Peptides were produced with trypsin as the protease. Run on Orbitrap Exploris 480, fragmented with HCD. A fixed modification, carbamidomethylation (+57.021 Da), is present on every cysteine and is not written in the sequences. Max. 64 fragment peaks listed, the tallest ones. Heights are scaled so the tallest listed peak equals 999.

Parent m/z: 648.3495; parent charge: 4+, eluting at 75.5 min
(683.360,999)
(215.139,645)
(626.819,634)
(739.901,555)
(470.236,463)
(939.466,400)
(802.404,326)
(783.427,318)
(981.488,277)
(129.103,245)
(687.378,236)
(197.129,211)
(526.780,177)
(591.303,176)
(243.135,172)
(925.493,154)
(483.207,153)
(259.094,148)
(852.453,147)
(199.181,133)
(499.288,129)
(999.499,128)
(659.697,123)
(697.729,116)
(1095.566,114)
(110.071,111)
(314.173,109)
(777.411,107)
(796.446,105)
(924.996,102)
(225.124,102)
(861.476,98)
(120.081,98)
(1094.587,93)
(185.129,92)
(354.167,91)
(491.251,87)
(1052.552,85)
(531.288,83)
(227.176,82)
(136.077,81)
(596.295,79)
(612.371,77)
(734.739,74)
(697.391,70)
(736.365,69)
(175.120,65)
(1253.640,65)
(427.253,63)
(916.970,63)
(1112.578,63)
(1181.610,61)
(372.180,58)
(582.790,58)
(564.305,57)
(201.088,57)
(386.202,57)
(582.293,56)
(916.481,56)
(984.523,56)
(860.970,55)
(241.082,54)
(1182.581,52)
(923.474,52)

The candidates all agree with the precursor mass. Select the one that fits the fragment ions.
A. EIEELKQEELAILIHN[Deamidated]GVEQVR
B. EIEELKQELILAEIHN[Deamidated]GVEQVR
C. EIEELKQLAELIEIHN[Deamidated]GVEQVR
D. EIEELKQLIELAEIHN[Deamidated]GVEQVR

B, which is EIEELKQELILAEIHN[Deamidated]GVEQVR. How many b and y ions match? 17 for A, 23 for B, 17 for C and 19 for D.

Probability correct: 99%
Fragment ions: imm(H) (110.071), y1 (175.120), internal LA (185.129), internal LI-CO (199.181), internal AE (201.088), a2 (215.139), b2-H2O (225.124), internal LI (227.176), internal EE-H2O (241.082), b2 (243.135), internal EE (259.094), internal LAE (314.173), b3-H2O (354.167), b3 (372.180), internal KQE (386.202), internal ILAE (427.253), y8^2 (470.236), b4-H2O (483.207), b8-H2O^2 (491.251), internal ELKQ (499.288), y9^2 (526.780), y4 (531.288), y10-H2O^2 (582.293), y10-NH3^2 (582.790), y10^2 (591.303), b5-H2O (596.295), y11^2 (626.819), y17^3 (659.697), y12^2 (683.360), y6 (687.378), y18^3 (697.391), y18^3+i (697.729), y13^2 (739.901), y20^3 (783.427), y14^2 (796.446), y7 (802.404), b7-H2O (852.453), y15^2 (860.970), y15^2+i (861.476), y16-NH3^2 (916.481), y16^2 (924.996), y16^2+i (925.493), y8 (939.466), b8-H2O (981.488), b8 (999.499), y9 (1052.552), b9-H2O (1094.587), b9-NH3 (1095.566), b9 (1112.578), y10 (1181.610)